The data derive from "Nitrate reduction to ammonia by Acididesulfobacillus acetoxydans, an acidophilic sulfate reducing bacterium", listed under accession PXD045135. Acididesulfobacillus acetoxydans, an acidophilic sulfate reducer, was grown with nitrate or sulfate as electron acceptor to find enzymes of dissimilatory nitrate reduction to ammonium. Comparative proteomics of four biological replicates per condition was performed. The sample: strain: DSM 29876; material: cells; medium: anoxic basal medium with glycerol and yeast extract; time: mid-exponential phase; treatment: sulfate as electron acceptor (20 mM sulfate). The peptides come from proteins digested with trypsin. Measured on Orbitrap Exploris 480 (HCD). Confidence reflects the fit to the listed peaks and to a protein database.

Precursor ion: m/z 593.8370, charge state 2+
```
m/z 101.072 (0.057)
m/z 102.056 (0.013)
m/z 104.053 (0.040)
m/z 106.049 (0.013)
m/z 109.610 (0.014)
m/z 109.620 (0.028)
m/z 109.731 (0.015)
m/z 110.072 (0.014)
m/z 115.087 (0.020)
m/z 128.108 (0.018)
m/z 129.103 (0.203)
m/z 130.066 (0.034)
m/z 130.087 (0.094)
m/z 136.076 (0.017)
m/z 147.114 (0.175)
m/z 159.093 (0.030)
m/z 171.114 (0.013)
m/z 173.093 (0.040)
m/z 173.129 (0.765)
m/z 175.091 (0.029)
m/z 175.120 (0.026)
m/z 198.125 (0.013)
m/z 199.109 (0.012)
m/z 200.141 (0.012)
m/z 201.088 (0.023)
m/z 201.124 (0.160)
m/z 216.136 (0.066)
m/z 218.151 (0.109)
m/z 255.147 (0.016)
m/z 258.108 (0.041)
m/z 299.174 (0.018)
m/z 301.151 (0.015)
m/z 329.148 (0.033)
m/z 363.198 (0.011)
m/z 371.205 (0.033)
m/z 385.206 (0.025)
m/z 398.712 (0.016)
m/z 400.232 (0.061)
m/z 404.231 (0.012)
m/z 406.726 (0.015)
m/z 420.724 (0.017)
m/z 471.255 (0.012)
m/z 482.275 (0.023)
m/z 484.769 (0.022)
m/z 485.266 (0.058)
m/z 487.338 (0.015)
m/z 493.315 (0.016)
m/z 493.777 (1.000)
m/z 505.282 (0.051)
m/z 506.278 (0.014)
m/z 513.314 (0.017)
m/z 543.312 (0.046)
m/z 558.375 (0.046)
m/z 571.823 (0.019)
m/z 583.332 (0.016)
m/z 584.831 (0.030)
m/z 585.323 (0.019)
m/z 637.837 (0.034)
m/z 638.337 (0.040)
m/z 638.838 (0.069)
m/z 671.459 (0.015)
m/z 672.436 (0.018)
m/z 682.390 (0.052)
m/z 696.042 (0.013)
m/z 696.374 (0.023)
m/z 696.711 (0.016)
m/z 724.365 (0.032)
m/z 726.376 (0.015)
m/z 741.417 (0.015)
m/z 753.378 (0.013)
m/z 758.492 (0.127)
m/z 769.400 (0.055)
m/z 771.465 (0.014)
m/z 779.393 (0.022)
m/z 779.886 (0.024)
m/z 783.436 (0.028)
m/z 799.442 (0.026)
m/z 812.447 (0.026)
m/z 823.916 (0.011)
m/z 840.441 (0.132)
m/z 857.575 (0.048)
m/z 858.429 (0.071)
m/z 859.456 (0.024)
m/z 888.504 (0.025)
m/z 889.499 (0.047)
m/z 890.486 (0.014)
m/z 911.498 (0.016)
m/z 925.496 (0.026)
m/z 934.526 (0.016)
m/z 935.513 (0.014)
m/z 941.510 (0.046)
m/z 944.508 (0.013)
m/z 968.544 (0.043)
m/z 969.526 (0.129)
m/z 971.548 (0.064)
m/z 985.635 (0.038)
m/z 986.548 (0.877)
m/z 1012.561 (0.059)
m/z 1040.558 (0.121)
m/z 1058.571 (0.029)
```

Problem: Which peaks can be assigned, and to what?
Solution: 493.777 y8++; 986.548 y8+; 173.129 a2+; 129.103 y1-H2O+; 147.114 y1+; 201.124 b2+; 969.526 b8+; 1040.558 b9+; 218.151 y2+; 130.087 y1-NH3+; 1012.561 a9+; 485.266 b8++; 769.400 internal PLRDTW; 682.390 b6+; 505.282 y4+; 889.499 y7+; 543.312 y9++; 968.544 y8-H2O+; 584.831 precursor-H2O++; 159.093 immonium W; 783.436 b7+; 482.275 internal PLRD; 484.769 y8-H2O++; 585.323 precursor-NH3++; 404.231 y3+; 200.141 y2-H2O+

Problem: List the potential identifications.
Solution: TVPLRDTWAK (0.99)

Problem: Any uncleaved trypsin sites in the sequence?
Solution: 1 found, after R5.